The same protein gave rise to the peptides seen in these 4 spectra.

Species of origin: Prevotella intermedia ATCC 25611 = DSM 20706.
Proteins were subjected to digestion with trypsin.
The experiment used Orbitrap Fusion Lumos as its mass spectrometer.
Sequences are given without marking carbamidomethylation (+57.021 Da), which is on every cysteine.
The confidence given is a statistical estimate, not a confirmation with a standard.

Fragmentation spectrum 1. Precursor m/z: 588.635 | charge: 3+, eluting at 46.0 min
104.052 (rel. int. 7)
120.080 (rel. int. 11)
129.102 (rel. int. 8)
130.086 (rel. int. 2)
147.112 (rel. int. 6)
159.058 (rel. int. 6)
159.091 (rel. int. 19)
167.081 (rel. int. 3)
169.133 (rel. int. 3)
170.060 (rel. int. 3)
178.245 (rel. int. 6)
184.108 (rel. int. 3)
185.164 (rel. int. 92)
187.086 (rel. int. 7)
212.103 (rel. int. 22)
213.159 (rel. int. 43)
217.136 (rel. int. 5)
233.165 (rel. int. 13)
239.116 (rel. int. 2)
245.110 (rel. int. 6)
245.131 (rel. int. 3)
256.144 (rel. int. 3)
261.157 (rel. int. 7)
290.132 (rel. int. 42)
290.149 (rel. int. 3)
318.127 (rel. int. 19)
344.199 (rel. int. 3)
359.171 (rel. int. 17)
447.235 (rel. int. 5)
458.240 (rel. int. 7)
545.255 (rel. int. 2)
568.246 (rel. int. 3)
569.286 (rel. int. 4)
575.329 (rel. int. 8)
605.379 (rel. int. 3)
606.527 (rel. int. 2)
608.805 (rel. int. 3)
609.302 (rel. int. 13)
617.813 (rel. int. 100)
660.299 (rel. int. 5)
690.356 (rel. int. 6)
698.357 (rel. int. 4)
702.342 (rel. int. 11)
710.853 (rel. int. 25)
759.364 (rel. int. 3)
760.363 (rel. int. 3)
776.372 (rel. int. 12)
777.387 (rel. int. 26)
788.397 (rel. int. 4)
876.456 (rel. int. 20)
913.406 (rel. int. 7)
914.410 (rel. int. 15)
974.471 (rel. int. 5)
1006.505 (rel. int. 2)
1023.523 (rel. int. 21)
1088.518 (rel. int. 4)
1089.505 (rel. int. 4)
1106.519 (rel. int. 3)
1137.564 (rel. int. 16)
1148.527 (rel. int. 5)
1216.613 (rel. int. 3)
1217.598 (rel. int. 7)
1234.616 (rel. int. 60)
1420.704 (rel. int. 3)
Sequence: VIMWPNFVSDKWNK (0.99)
Fragment annotation: y_10 2+ at 617.813, a_2 at 185.164, y_10 at 1234.616, b_2 at 213.159, MW-CO internal at 290.132, y_6 at 777.387, y_11 2+ at 710.853, PN internal at 212.103, y_8 at 1023.523, y_7 at 876.456, MW internal at 318.127, imm(W) at 159.091, PNF internal at 359.171, y_9 at 1137.564, y_10-NH3 2+ at 609.302, y_12 2+ at 776.372, imm(F) at 120.080, y_11-NH3 2+ at 702.342, y_4 at 575.329, y_1-H2O at 129.102, y_2 at 261.157, y_10-NH3 at 1217.598, imm(M) at 104.052, PNFV internal at 458.240, y_1 at 147.112, y_5 at 690.356, IM-CO internal at 217.136, PNFVSD internal at 660.299, y_3 at 447.235, y_9 2+ at 569.286, y_10-H2O 2+ at 608.805, b_3 at 344.199, PN-CO internal at 184.108, y_6-NH3 at 760.363, y_11 at 1420.704, y_10-H2O at 1216.613, IM internal at 245.131, y_8-NH3 at 1006.505, y_1-NH3 at 130.086

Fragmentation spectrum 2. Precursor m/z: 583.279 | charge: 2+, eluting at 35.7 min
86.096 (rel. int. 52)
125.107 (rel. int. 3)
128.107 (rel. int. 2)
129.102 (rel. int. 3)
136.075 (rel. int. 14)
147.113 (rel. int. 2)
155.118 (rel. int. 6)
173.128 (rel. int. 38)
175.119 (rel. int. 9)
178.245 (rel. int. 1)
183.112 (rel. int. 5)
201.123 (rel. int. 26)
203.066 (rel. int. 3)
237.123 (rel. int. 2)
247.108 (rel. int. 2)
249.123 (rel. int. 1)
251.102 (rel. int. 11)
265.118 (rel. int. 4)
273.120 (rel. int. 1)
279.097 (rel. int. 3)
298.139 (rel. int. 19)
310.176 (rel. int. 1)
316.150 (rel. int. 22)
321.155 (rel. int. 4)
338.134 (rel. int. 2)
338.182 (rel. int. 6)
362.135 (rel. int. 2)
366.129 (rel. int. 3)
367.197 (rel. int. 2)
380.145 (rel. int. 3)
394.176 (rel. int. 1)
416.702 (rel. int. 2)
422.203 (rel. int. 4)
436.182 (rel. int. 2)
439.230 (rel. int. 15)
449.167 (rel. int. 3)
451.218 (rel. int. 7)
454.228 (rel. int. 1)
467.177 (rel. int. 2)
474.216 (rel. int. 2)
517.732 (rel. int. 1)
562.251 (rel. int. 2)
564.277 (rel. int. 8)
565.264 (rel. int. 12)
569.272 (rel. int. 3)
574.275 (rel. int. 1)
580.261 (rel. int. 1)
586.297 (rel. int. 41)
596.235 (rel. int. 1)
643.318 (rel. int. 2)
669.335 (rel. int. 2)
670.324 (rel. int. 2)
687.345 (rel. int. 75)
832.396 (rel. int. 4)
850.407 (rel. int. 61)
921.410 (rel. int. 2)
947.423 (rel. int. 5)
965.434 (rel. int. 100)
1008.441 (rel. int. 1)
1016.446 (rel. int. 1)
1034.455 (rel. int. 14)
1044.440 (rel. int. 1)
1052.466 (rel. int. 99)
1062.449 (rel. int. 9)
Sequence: LSDYTFTYR (0.99)
Fragment annotation: y_7 at 965.434, y_8 at 1052.466, y_5 at 687.345, y_6 at 850.407, imm(L/I) at 86.096, y_4 at 586.297, a_2 at 173.128, b_2 at 201.123, b_3 at 316.150, b_3-H2O at 298.139, y_3 at 439.230, y_8-H2O at 1034.455, imm(Y) at 136.075, DY-CO internal at 251.102, y_1 at 175.119, y_2 at 338.182, b_2-H2O at 183.112, y_7-H2O at 947.423, y_3-NH3 at 422.203, y_2-NH3 at 321.155, y_6-H2O at 832.396, YT internal at 265.118, SDY internal at 366.129, y_4-NH3 at 569.272, SD internal at 203.066, DYT internal at 380.145, DY internal at 279.097, y_5-H2O at 669.335, YT-CO internal at 237.123, y_7-H2O 2+ at 474.216, SDYT internal at 467.177, DYT-H2O internal at 362.135, YT-H2O internal at 247.108, y_5-NH3 at 670.324, b_5-H2O at 562.251, y_6-H2O 2+ at 416.702, y_8-H2O 2+ at 517.732, TF internal at 249.123, precursor-H2O 2+ at 574.275, b_5 at 580.261

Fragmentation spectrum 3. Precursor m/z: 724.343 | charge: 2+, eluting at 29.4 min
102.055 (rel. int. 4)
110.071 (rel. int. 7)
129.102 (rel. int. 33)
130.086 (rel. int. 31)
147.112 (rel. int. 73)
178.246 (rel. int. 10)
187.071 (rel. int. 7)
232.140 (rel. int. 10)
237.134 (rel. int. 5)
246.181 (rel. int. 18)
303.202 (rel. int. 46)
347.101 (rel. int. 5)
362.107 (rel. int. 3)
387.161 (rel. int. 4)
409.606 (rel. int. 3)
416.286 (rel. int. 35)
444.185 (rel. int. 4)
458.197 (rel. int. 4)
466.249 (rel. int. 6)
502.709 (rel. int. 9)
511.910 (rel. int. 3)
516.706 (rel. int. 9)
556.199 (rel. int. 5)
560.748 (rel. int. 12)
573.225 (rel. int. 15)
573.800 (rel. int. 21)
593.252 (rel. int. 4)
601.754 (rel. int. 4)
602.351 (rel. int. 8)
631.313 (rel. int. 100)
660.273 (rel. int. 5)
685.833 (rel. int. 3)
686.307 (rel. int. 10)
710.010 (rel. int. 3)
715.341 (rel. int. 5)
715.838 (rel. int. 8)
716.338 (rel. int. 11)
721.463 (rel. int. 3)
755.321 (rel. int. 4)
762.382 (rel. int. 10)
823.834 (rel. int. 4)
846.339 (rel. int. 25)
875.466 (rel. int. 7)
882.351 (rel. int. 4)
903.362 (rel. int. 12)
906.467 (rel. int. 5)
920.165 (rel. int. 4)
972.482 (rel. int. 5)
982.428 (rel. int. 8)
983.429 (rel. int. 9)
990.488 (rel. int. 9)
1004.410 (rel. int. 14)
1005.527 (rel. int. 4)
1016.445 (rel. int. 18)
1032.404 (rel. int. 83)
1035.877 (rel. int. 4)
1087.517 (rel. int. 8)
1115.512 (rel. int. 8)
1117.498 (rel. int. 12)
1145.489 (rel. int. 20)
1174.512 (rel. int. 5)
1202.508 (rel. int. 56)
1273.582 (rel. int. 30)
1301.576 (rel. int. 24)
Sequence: ADDRDICGEIGVK (0.99)
Fragment annotation: y_11 2+ at 631.313, b_9 at 1032.404, y_1 at 147.112, b_11 at 1202.508, y_3 at 303.202, y_4 at 416.286, y_1-H2O at 129.102, y_1-NH3 at 130.086, a_12 at 1273.582, b_7 at 846.339, b_12 at 1301.576, y_10 2+ at 573.800, b_10 at 1145.489, y_2 at 246.181, b_5 at 573.225, a_9 at 1004.410, b_8 at 903.362, a_10 at 1117.498, precursor-NH3 2+ M+1 at 716.338, b_6 at 686.307, y_7 at 762.382, b_9 2+ at 516.706, y_9 at 990.488, y_6 at 602.351, precursor-NH3 2+ at 715.838, b_2 at 187.071, y_8 at 875.466, precursor-H2O 2+ at 715.341, CGE internal at 347.101, y_9-H2O at 972.482, b_5-NH3 at 556.199, a_11 at 1174.512, DDR internal at 387.161, imm(E) at 102.055, b_11 2+ at 601.754, b_4 at 458.197

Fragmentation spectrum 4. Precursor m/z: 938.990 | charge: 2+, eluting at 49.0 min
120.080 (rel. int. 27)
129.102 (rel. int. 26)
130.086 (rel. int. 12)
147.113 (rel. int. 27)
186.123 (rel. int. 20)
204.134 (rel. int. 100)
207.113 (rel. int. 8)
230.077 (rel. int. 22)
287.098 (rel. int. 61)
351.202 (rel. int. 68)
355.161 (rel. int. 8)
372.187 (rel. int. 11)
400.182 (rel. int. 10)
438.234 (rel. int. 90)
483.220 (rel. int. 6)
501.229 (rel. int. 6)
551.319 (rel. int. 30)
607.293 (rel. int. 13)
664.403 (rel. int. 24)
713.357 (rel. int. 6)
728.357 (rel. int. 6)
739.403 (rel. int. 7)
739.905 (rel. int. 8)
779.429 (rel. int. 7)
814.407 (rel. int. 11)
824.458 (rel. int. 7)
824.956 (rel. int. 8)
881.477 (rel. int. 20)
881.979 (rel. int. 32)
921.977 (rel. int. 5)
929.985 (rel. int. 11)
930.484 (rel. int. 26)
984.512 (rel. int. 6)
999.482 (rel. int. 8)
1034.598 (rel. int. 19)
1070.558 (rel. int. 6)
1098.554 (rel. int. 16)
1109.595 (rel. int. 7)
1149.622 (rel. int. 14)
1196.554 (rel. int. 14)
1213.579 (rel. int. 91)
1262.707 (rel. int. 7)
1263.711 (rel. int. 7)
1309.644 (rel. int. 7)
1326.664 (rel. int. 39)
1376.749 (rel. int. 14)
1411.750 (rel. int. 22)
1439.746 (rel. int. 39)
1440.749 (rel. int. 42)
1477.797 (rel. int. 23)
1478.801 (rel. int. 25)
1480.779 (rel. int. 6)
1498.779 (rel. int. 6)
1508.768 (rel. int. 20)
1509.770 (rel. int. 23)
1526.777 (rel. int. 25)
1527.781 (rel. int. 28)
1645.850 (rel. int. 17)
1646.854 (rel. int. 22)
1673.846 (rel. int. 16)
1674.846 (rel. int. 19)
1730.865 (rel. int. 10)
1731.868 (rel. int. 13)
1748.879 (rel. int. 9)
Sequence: DNGLTNIDRVDILSFGK (0.99)
Fragment annotation: y_2 at 204.134, b_11 at 1213.579, y_4 at 438.234, y_3 at 351.202, b_3 at 287.098, b_13 M+1 at 1440.749, b_13 at 1439.746, b_12 at 1326.664, y_16 2+ M+1 at 881.979, y_5 at 551.319, b_14 M+1 at 1527.781, y_1 at 147.113, imm(F) at 120.080, y_1-H2O at 129.102, precursor-NH3 2+ at 930.484, b_14 at 1526.777, y_13 M+1 at 1478.801, y_6 at 664.403, y_13 at 1477.797, b_14-H2O M+1 at 1509.770, b_2 at 230.077, a_15 M+1 at 1646.854, a_13 at 1411.750, y_2-H2O at 186.123, y_16 2+ at 881.477, b_14-H2O at 1508.768, y_9 at 1034.598, b_15 M+1 at 1674.846, a_15 at 1645.850, b_10 at 1098.554, b_15 at 1673.846, y_10 at 1149.622, y_12 at 1376.749, b_11-NH3 at 1196.554, b_11 2+ at 607.293, b_16 M+1 at 1731.868, y_1-NH3 at 130.086, precursor-H2O 2+ at 929.985, a_4 at 372.187, b_4 at 400.182, b_16 at 1730.865, y_15 2+ M+1 at 824.956, y_13 2+ M+1 at 739.905, b_9 at 999.482, y_11 M+1 at 1263.711, y_15 2+ at 824.458, y_11 at 1262.707, y_13 2+ at 739.403, b_12-NH3 at 1309.644, y_7 at 779.429, a_14 at 1498.779, b_5 at 501.229, a_10 at 1070.558, b_7 at 728.357, b_5-H2O at 483.220

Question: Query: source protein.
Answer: Uncharacterized protein (CUB97_09340, A0A2M8MB08).

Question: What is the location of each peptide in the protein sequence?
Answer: LSDYTFTYR (295-303), VIMWPNFVSDKWNK (431-444), DNGLTNIDRVDILSFGK (912-928), ADDRDICGEIGVK (997-1009).

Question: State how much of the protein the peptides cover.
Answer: In residues: 53 of 1131, or 5%.